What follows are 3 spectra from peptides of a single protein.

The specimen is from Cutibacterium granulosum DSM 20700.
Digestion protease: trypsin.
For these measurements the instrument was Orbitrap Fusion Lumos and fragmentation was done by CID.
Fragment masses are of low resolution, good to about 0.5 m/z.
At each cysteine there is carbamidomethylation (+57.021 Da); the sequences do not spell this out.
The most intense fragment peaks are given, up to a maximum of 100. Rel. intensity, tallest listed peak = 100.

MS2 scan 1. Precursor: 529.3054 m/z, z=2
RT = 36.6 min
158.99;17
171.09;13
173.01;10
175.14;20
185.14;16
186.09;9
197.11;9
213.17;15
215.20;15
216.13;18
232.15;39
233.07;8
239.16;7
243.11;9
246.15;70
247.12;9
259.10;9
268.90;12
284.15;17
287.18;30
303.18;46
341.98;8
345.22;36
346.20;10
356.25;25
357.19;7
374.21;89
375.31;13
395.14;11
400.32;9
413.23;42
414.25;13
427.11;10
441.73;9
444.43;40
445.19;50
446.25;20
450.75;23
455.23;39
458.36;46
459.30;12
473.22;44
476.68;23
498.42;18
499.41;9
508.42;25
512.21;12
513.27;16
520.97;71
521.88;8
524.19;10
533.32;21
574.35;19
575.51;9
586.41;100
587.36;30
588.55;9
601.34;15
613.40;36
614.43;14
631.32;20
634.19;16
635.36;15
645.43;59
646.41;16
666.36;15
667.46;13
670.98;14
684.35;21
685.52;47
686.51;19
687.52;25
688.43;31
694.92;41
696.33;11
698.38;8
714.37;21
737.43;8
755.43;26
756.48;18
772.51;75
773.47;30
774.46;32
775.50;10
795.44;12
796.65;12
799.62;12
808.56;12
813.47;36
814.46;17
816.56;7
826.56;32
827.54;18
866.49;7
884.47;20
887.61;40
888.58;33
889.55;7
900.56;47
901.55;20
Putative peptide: AVLELSAAAGR, probability 0.99
Peak annotations: 175.14 is y1, 232.15 is y2, 303.18 is y3, 374.21 is y4, 445.19 is y5, 645.43 is y7, 774.46 is y8, 887.61 is y9, 444.43 is y9^2+, 171.09 is b2, 284.15 is b3, 413.23 is b4, 613.40 is b6, 684.35 is b7, 755.43 is b8, 826.56 is b9, 356.25 is y4-18, 666.36 is b7-18, 737.43 is b8-18, 866.49 is b10-17, 375.31 is y4 iso1, 414.25 is b4 iso1, 446.25 is y5 iso1, 614.43 is b6 iso1, 646.41 is y7 iso1, 775.50 is y8 iso1, 827.54 is b9 iso1

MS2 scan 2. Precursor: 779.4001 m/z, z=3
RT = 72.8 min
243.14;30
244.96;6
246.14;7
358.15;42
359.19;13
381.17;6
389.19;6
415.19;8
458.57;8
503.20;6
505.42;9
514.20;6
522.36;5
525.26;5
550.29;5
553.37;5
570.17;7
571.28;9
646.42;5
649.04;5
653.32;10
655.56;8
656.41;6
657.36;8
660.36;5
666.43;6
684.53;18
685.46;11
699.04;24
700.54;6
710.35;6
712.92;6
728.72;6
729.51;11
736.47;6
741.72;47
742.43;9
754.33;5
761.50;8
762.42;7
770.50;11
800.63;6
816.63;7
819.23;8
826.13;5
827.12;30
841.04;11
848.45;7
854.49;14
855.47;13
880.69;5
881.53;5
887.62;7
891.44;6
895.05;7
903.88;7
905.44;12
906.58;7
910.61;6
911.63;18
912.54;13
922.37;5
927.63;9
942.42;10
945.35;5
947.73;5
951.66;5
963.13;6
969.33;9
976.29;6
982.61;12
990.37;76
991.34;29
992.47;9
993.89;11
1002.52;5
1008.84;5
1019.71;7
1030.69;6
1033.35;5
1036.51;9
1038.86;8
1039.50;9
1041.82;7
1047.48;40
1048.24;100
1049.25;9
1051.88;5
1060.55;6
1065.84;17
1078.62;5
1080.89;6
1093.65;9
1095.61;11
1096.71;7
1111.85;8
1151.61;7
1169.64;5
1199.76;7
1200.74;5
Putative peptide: LEDPDSPIDLLVNDAGFAVHAK, probability 0.99
Peak annotations: 525.26 is y5, 729.51 is y7, 800.63 is y8, 990.37 is y19^2+, 1047.48 is y20^2+, 699.04 is y20^3+, 741.72 is y21^3+, 243.14 is b2, 358.15 is b3, 657.36 is b6, 754.33 is b7, 942.42 is b18^2+, 982.61 is b9 or b19-18^2+, 1095.61 is b10 or b21^2+, 359.19 is b3 iso1

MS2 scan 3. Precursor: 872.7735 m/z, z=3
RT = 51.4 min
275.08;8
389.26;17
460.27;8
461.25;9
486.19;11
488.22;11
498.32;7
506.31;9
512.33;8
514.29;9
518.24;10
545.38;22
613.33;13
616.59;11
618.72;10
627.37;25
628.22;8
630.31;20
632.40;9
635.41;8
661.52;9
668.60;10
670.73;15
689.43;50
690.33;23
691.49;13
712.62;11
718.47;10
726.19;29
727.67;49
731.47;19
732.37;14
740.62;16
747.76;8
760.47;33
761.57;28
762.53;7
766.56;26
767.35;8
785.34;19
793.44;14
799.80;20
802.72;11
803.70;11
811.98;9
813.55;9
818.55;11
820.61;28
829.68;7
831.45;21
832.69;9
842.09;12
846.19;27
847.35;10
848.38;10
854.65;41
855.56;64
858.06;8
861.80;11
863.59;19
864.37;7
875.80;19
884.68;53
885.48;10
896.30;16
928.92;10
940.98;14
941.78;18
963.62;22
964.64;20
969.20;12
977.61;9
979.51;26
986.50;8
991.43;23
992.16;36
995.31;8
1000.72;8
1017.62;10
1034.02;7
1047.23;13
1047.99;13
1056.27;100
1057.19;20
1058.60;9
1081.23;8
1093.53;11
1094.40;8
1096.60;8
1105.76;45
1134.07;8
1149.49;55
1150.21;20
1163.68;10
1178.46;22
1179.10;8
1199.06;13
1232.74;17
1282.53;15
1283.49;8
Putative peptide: YGVSVETIQADLSNRHDVASVAER, probability 0.99
Peak annotations: 632.40 is y6, 731.47 is y7, 727.67 is y13^2+, 820.61 is y15^2+, 884.68 is y16^2+, 940.98 is y17^2+, 991.43 is y18^2+, 1056.27 is y19^2+, 1105.76 is y20^2+, 1149.49 is y21^2+, 506.31 is b5, 635.41 is b6, 977.61 is b9, 1163.68 is b11, 389.26 is b4-18, 488.22 is b5-18, 831.45 is b8-18

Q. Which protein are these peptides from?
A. Short chain dehydrogenase (H641_02733, U1F115).

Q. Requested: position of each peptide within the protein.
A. YGVSVETIQADLSNRHDVASVAER (45-68), LEDPDSPIDLLVNDAGFAVHAK (69-90), AVLELSAAAGR (110-120).

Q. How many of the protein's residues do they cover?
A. Covered residues: 57/276 (21%).